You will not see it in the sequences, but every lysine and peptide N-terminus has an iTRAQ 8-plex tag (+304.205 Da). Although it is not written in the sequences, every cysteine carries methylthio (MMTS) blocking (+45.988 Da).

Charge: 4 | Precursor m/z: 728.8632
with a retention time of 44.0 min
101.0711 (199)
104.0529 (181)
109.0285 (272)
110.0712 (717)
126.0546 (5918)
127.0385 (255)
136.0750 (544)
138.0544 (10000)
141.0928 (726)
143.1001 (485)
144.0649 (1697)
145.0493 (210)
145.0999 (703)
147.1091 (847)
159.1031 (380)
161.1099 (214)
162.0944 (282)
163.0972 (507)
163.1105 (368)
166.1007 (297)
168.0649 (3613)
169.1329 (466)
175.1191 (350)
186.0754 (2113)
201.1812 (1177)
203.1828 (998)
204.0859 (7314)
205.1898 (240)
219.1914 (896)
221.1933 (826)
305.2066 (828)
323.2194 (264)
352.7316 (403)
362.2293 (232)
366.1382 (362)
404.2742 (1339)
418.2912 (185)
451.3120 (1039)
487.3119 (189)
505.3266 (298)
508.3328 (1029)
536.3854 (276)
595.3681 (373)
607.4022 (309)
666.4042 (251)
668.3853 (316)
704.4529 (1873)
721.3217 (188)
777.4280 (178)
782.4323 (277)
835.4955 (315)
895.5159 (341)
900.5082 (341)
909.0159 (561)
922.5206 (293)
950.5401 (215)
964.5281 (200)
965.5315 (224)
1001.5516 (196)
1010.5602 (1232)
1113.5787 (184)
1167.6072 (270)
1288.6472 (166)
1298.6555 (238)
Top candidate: VTYN[+1095.3966]LSMPVGK (good)
Mods: an N-glycan of composition HexNAc3Hex3 on N4; Calculated monoisotopic mass: 2911.4344 Da; Precursor mass error: -3.7 ppm; Bond coverage: 10 of 10
Fragment matches:
imm M	104.05
imm Y	136.08
HexNAc fragment oxonium	138.05
HexNAc fragment oxonium	144.06
HexNAc-2H2O oxonium	168.06
HexNAc-H2O oxonium	186.08
HexNAc oxonium	204.09
y4 2+	352.73
HexHexNAc oxonium	366.14
b1	404.27
y1	451.31
b2-H2O	487.31
b2	505.33
y2	508.33
y3	607.40
b3	668.39
y4	704.45
b4	782.43
y5	835.50
b5	895.52
Y0 2+	909.02
y6	922.52
b6-H2O	964.53
b6-NH3	965.53
Y1 2+	1010.56
b7	1113.58

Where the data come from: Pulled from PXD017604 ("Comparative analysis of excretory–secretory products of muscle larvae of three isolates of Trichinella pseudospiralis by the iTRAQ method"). The biological source of the sample is Trichinella pseudospiralis. ES proteins digested enzymatically, labelled with iTRAQ (113/117 USA, 114/118 AUS, 115/119 RUS), pooled and fractionated; LC-MS/MS on Q Exactive. Experimental condition: material: excretory-secretory products of muscle larvae; time: muscle larva stage; isolates mixed: USA, Australia, Russia (2 channels each). Protease used: trypsin. Analysis was carried out on Q Exactive.